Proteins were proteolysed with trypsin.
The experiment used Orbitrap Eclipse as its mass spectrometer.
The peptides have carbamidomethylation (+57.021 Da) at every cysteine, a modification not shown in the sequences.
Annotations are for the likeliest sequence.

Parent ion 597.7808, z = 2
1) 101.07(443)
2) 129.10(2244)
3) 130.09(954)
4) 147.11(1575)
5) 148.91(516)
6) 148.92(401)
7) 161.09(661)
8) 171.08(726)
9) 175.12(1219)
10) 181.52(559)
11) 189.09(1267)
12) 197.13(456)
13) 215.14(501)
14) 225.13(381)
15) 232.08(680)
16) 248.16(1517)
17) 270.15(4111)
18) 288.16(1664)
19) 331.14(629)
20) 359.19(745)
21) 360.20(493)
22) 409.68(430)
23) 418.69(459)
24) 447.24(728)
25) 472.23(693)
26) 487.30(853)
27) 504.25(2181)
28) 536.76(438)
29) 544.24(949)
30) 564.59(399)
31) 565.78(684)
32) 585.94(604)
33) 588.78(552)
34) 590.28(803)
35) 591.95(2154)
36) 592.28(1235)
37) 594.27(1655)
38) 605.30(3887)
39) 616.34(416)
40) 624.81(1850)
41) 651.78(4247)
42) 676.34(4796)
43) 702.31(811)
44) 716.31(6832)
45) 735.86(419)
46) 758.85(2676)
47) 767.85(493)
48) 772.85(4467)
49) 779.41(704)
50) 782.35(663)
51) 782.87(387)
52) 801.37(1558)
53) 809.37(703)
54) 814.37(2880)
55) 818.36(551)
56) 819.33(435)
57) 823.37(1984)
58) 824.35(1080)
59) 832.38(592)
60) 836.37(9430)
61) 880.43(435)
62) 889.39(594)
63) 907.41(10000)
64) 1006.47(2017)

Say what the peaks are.
101.07 is immonium Q; 161.09 is a2; 171.08 is b2-H2O; 175.12 is y1; 189.09 is b2; 232.08 is int(AC); 270.15 is b3-H2O; 288.16 is b3; 331.14 is int(VAC); 359.19 is b4; 360.20 is y3; 409.68 is y8-H2O 2+; 418.69 is y8 2+; 447.24 is y4; 504.25 is y5; 588.78 is prec-H2O 2+; 605.30 is y6; 676.34 is y7; 818.36 is y8-H2O; 836.37 is y8; 889.39 is y9-H2O; 907.41 is y9; 1006.47 is y10

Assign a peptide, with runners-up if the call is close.
STVACATGSGQR - 99%

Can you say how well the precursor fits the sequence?
The calculated m/z comes out at 597.7802, for an error of +1.0 ppm.

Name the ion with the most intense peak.
Assignment for m/z 907.41: y9, i.e. the last 9 residues (ACATGSGQR), charge 1+.

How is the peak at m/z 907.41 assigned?
m/z 907.41 is due to y9, that is, the last 9 residues (ACATGSGQR), charge 1+.

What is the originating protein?
Cysteine repeat modular protein B (TGRH88_015880, A0A7J6KC99), residues 5065 to 5076.